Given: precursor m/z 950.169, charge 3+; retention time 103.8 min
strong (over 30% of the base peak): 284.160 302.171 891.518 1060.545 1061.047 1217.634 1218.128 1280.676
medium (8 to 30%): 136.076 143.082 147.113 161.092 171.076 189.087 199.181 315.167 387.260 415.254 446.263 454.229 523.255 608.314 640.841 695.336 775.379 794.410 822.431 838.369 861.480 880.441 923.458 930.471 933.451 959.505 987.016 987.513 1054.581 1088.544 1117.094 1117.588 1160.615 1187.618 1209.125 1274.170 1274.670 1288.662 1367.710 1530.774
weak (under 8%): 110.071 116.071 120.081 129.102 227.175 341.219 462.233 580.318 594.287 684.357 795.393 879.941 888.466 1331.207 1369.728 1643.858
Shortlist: {"STLINSLFLTDLYSPEYPGPSHRIK": "high, 99%"}
Modified residues: none
Elemental formula: C131H202N32O39
Matched intensity: 78%
Backbone bonds with an ion: 16 of 24
Source protein: Septin-7 (Septin7, O55131)
Position in protein: 63-87
Species: Mus musculus
Precursor neutral mass: 2847.485 Da
Residues whose order the peaks leave open: S1-T2, P15-E16, P18-I24
Ion assignments:
ion	m/z
immonium H	110.071
immonium F	120.081
y1-H2O	129.102
immonium Y	136.076
y1	147.113
a2	161.092
b2-H2O	171.076
b2	189.087
internal LI-CO	199.181
internal LI	227.175
b3-H2O	284.160
b3	302.171
internal INS	315.167
internal LIN	341.219
a4	387.260
b4	415.254
y8 2+	446.263
internal NSLF	462.233
y11 2+	640.841
y12 2+	684.357
y14 2+	822.431
y15 2+	879.941
y15 2+ M+1	880.441
y8	891.518
y16 2+	930.471
y17 2+	987.016
y17 2+ M+1	987.513
y9	1054.581
y18 2+	1060.545
y18 2+ M+1	1061.047
y19 2+	1117.094
y19 2+ M+1	1117.588
y20 2+	1160.615
y21 2+	1217.634
y21 2+ M+1	1218.128
y22 2+	1274.170
y22 2+ M+1	1274.670
y11	1280.676
y12	1367.710
y13	1530.774
y14	1643.858

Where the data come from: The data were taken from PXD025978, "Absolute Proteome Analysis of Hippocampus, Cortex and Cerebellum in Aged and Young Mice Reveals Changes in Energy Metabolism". The sample was obtained from Mus musculus. Experimental condition: strain: C57BL/10J; extract: SDS lysate, MED FASP LysC and trypsin digest. The digestion used trypsin. Instrument: Q Exactive HF; fragmentation: HCD.